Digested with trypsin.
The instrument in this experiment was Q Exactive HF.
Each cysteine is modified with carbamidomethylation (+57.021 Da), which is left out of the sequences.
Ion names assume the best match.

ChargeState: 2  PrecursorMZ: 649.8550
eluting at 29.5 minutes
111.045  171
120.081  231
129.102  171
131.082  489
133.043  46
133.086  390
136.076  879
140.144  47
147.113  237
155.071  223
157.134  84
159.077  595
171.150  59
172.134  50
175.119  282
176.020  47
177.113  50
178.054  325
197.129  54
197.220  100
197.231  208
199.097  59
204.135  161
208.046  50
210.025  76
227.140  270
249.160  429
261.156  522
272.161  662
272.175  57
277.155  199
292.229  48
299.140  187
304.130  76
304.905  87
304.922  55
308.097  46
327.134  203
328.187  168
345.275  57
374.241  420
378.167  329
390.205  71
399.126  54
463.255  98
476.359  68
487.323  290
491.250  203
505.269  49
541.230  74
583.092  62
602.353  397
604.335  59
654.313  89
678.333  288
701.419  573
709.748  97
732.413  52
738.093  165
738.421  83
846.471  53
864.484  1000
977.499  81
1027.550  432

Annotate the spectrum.
129.102 = y1-H2O, 131.082 = a2, 136.076 = Imm-Y, 147.113 = y1, 159.077 = b2, 204.135 = y2, 249.160 = internal LY-CO, 261.156 = y3, 272.161 = b3, 277.155 = internal LY, 299.140 = internal YY-CO, 327.134 = internal YY, 328.187 = internal VDL, 374.241 = y4, 378.167 = internal YVD, 487.323 = y5, 491.250 = internal YVDL, 505.269 = y9-H2O^2, 541.230 = internal YYVD, 602.353 = y6, 701.419 = y7, 846.471 = y8-H2O, 864.484 = y8, 1027.550 = y9

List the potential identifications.
#1 SALYYVDLIGGK (0.99)

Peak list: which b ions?
b2 and b3.

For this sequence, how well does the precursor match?
Calculated m/z: 649.8532; error: +2.8 ppm.

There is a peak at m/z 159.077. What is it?
m/z: 159.077 | Ion: b2 | Description: the first 2 residues (SA), charge 1+